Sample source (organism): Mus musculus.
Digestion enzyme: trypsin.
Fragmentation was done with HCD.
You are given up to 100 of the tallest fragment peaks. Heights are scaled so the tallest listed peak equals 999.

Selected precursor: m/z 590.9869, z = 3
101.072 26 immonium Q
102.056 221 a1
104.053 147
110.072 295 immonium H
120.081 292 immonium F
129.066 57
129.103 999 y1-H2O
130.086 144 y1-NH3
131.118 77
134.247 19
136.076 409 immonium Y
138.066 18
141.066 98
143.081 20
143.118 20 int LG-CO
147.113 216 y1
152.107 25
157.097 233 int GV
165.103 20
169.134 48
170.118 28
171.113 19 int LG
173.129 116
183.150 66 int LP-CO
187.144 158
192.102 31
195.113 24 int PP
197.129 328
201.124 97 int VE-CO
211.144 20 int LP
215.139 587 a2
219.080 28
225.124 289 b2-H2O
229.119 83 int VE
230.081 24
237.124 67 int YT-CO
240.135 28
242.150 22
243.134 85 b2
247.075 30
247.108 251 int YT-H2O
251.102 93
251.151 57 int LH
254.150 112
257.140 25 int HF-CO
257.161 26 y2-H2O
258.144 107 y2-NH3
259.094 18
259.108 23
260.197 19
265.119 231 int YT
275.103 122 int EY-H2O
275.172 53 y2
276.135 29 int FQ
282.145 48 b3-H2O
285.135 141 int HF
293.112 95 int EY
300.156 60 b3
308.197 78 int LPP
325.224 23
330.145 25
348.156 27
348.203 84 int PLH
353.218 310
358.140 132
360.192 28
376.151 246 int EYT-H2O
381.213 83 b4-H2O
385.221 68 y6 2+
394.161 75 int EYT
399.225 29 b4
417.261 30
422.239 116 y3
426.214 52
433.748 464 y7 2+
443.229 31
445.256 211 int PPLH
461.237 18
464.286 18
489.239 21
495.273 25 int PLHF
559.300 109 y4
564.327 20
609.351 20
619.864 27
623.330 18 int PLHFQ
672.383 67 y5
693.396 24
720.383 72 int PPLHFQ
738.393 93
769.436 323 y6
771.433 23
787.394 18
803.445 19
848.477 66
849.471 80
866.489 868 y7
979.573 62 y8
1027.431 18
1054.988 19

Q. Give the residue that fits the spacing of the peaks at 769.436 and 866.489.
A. The spacing comes out at 97.053. That corresponds to proline (P), residue mass 97.053.

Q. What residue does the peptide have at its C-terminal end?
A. K (lysine).

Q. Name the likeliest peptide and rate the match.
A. ELGVEYTLPPLHFQK
Confidence: 99%

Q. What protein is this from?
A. Small ribosomal subunit protein uS15m (Mrps15, Q9DC71), residues 185 to 199.

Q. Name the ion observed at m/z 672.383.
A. You are looking at y5 at m/z 672.383, which corresponds to the last 5 residues (LHFQK), charge 1+.

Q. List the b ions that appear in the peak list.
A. b2, b3 and b4.

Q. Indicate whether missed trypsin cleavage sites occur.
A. The peptide contains none.